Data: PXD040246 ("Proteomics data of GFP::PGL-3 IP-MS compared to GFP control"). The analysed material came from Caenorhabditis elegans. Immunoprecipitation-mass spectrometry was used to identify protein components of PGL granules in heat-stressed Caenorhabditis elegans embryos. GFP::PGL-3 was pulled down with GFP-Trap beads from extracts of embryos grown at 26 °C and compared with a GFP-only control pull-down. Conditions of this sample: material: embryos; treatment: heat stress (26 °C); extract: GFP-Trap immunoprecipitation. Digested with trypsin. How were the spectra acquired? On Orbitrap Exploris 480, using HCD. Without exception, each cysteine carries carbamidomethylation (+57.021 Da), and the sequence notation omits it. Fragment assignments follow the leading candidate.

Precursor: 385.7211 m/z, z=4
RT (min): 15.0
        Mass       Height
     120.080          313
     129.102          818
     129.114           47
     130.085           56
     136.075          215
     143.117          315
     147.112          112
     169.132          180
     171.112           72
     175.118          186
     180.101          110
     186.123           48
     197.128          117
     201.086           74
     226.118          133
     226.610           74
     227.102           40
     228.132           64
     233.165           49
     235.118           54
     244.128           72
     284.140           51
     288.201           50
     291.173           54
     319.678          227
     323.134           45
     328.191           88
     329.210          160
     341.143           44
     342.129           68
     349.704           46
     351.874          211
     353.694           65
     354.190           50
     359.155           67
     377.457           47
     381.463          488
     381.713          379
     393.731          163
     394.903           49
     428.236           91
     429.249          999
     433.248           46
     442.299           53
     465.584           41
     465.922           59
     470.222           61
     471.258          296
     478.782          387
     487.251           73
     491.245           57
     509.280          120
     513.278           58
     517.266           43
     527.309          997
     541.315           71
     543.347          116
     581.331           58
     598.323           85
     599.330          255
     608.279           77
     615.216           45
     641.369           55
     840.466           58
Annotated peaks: 429.249 (y7^2+), 527.309 (y9^2+), 381.463 (parent-NH3^4+), 478.782 (y8^2+), 381.713 (parent-NH3^4+ M+1), 143.117 (internal-VA-CO), 471.258 (y12^3+), 351.874 (y9^3+), 175.118 (y1), 169.132 (internal-PV-CO), 393.731 (y6^2+), 329.210 (y5^2+), 226.118 (b2-H2O), 197.128 (internal-PV), 428.236 (y3-NH3), 201.086 (internal-AE), 487.251 (b4), 244.128 (b2), 171.112 (internal-VA), 541.315 (y4-NH3), 342.129 (b3-NH3), 359.155 (b3), 353.694 (y12^4+), 228.132 (internal-IN), 470.222 (b4-NH3), 840.466 (y7-NH3), 284.140 (b5-NH3^2+), 129.114 (immonium R), 341.143 (b3-H2O), 227.102 (b2-NH3)
Proposed sequence: KDDKPVAEVINRR
Reliability: 99%
Theoretical neutral mass: 1538.8529 Da | Matched intensity: 62% | Taxon: Caenorhabditis elegans | Residues whose order the peaks leave open: V9-R12